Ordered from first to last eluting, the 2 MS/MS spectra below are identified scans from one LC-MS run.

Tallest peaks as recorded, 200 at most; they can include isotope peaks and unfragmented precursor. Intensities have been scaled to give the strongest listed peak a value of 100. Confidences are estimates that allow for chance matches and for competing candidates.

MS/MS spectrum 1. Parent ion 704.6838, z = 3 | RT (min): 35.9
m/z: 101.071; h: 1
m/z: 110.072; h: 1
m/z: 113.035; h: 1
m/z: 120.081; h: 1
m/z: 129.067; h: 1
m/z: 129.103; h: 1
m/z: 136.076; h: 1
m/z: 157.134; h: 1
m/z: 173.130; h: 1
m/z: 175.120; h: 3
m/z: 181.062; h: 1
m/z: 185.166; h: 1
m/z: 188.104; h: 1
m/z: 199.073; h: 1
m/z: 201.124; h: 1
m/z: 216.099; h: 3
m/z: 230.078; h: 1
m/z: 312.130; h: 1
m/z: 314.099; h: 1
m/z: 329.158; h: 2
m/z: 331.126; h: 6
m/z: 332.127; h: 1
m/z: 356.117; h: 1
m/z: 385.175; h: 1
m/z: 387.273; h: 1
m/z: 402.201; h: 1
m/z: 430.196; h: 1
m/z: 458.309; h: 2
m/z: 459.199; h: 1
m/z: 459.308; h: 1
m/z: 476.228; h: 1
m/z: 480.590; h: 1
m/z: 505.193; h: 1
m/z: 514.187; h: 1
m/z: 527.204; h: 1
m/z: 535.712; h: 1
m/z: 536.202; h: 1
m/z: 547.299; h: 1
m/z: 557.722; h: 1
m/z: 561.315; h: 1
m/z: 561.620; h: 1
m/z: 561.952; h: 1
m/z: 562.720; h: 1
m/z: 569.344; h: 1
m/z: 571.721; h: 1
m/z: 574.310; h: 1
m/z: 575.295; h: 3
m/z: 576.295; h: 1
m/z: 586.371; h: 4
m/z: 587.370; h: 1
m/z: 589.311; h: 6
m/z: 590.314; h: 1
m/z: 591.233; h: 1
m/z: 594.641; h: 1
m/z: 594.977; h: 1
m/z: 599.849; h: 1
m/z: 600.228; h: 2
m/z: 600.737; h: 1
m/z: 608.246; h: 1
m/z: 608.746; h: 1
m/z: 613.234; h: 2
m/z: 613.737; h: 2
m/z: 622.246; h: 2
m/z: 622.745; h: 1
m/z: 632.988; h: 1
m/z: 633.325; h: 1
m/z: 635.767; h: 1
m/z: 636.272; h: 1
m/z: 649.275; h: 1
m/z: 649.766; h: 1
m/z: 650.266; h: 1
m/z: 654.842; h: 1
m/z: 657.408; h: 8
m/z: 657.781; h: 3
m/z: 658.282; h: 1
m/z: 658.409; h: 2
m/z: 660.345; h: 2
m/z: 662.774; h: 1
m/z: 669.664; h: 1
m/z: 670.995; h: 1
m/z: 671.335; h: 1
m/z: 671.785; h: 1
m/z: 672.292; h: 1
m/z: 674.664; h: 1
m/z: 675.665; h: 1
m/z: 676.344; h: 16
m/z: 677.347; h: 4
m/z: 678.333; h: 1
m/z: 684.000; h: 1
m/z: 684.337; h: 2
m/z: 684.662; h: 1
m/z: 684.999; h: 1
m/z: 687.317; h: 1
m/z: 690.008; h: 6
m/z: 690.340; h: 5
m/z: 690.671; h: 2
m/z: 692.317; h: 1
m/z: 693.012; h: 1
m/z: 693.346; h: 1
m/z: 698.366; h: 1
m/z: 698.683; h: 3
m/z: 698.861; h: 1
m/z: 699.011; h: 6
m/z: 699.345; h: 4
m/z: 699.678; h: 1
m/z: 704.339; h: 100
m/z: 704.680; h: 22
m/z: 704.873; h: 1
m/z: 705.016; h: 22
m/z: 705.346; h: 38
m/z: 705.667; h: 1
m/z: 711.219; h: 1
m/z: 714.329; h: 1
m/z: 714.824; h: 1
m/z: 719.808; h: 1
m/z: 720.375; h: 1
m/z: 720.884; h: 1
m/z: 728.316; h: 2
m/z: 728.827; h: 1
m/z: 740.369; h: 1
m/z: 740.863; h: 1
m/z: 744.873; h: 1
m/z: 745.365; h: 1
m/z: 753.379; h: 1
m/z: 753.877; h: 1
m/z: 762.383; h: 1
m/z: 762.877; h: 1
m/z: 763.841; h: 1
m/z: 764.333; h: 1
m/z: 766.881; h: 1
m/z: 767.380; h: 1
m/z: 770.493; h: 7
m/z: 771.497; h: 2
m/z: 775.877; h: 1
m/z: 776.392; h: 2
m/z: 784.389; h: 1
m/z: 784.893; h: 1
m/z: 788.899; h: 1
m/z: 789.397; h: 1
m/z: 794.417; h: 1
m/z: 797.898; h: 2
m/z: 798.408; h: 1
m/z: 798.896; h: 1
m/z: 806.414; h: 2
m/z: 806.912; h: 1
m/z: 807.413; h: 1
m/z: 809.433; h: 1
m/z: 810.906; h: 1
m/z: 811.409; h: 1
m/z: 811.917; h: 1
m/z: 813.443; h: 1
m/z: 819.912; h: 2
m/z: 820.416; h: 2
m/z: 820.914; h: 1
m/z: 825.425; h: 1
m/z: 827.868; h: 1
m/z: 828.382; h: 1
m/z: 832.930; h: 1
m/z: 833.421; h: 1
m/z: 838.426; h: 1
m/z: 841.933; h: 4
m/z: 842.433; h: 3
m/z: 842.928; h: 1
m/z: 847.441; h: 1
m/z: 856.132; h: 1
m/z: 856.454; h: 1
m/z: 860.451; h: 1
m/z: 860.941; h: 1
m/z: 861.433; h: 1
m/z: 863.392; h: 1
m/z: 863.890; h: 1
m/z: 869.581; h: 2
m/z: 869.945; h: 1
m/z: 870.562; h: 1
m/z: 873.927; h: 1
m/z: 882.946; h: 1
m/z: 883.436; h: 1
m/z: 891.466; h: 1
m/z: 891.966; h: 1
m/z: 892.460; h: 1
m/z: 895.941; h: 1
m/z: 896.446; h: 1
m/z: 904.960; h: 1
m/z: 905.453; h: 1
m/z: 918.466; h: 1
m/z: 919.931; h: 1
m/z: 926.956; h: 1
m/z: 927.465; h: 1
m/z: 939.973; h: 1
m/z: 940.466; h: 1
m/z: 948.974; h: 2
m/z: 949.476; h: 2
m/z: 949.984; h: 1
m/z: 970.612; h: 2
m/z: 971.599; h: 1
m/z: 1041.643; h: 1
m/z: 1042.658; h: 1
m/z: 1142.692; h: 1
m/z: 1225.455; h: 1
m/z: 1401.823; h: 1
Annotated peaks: 101.071 (Imm-Q); 175.120 (y1); 188.104 (a2); 199.073 (b2-NH3); 216.099 (b2); 314.099 (b3-NH3); 331.126 (b3); 332.127 (b3 iso1); 387.273 (y3); 402.201 (a4); 430.196 (b4); 458.309 (y4); 459.308 (y4 iso1); 569.344 (y5-NH3); 586.371 (y5); 587.370 (y5 iso1); 594.641 (y18^3); 594.977 (y18^3 iso1); 632.988 (y19^3); 633.325 (y19^3 iso1); 657.408 (y6); 658.409 (y6 iso1); 698.683 (precursor-H2O^3); 699.011 (precursor-NH3^3); 699.345 (precursor-NH3^3 iso1); 699.678 (precursor-NH3^3 iso2); 704.680 (precursor^3); 705.016 (precursor^3 iso1); 705.346 (precursor^3 iso2); 711.219 (b7); 770.493 (y7); 771.497 (y7 iso1); 797.898 (y16-NH3^2); 806.414 (y16^2); 806.912 (y16^2 iso1); 807.413 (y16^2 iso2); 832.930 (y17-H2O^2); 833.421 (y17-NH3^2); 841.933 (y17^2); 842.433 (y17^2 iso1); 842.928 (y17^2 iso2); 882.946 (y18-NH3^2); 891.466 (y18^2); 891.966 (y18^2 iso1); 892.460 (y18^2 iso2); 939.973 (y19-H2O^2); 940.466 (y19-NH3^2); 948.974 (y19^2); 949.476 (y19^2 iso1); 949.984 (y19^2 iso2); 970.612 (y9); 1041.643 (y10); 1142.692 (y11); 1225.455 (b13-H2O); 1401.823 (y14)
Putative peptide: TNDVAGDGTTTATVLAQAIVR + a calcium ion in place of two protons (+37.947 Da) (site open)
Confidence in the match: 0.90

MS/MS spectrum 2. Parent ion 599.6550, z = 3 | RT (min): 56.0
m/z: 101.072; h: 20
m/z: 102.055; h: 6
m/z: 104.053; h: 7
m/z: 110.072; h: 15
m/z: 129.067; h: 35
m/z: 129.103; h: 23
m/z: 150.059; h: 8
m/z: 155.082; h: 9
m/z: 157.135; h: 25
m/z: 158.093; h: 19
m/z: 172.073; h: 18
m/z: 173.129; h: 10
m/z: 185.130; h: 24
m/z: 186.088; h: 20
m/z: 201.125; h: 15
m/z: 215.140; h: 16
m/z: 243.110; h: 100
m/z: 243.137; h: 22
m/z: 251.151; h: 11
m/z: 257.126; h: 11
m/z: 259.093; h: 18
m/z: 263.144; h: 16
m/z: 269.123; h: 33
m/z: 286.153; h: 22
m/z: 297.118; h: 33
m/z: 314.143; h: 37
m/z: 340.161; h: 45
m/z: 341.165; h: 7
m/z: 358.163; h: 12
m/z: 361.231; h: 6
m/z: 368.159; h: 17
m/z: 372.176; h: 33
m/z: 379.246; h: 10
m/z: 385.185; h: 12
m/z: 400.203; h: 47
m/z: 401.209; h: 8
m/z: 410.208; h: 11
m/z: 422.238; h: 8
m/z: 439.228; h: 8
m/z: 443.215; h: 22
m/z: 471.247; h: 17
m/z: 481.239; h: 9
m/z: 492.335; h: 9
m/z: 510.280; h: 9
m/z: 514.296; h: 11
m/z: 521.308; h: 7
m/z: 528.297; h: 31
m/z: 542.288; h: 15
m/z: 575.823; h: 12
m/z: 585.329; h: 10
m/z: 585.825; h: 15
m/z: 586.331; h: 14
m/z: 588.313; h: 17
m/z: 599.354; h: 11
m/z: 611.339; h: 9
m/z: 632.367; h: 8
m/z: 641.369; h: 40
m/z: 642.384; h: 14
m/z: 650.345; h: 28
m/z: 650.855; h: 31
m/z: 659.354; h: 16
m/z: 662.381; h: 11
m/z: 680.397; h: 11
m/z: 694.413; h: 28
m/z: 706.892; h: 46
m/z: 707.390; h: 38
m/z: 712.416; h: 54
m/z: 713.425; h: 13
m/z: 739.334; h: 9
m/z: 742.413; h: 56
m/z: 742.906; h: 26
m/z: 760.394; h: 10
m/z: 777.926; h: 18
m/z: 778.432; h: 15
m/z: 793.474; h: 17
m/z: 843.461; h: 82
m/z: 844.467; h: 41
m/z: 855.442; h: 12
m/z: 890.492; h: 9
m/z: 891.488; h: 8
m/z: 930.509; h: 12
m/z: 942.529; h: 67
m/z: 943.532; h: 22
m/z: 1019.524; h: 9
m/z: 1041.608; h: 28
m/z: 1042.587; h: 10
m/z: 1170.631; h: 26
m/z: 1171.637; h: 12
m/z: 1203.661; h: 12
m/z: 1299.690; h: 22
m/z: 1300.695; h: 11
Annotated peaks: 101.072 (a2); 102.055 (Imm-E); 104.053 (Imm-M); 110.072 (Imm-H); 129.067 (b2); 150.059 (y1); 157.135 (int AL-CO); 158.093 (int NA-CO); 172.073 (int GN); 185.130 (int AL); 186.088 (int NA); 215.140 (int LE-CO); 243.110 (b3); 243.137 (int LE); 251.151 (int HL); 257.126 (int NAA); 259.093 (int EE); 263.144 (y2); 286.153 (a4); 297.118 (b4-NH3); 314.143 (b4); 358.163 (int EEV); 368.159 (b5-NH3); 372.176 (int LEE); 379.246 (int LKH); 385.185 (b5); 400.203 (y3); 401.209 (y3 iso1); 422.238 (y7^2); 443.215 (int ALEE); 471.247 (int LEEV); 481.239 (b6-NH3); 492.335 (int LKHL); 521.308 (y9^2); 528.297 (y4); 585.825 (y10^2); 586.331 (y10^2 iso1); 650.345 (y11^2); 706.892 (y12^2); 707.390 (y12^2 iso1); 712.416 (y6); 713.425 (y6 iso1); 739.334 (b8-NH3); 742.413 (y13^2); 777.926 (y14^2); 778.432 (y14^2 iso1); 843.461 (y7); 844.467 (y7 iso1); 942.529 (y8); 943.532 (y8 iso1); 1041.608 (y9); 1170.631 (y10); 1171.637 (y10 iso1); 1299.690 (y11); 1300.695 (y11 iso1)
Putative peptide: AGNAALEEVVMALKHLM
Confidence in the match: 0.99
Theoretical neutral mass: 1795.9325 Da; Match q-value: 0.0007

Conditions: The sample material stems from Desulfofundulus sp. TPOSR. Conditions of this sample: strain: TPOSR (DSM 110707); genome: GCF_011393055.1; material: cells; treatment: lactate (20 mM) as electron donor; time: mid-exponential phase. Proteolytic enzyme: trypsin. The measurements used Orbitrap Exploris 480 as the mass spectrometer and HCD for fragmentation.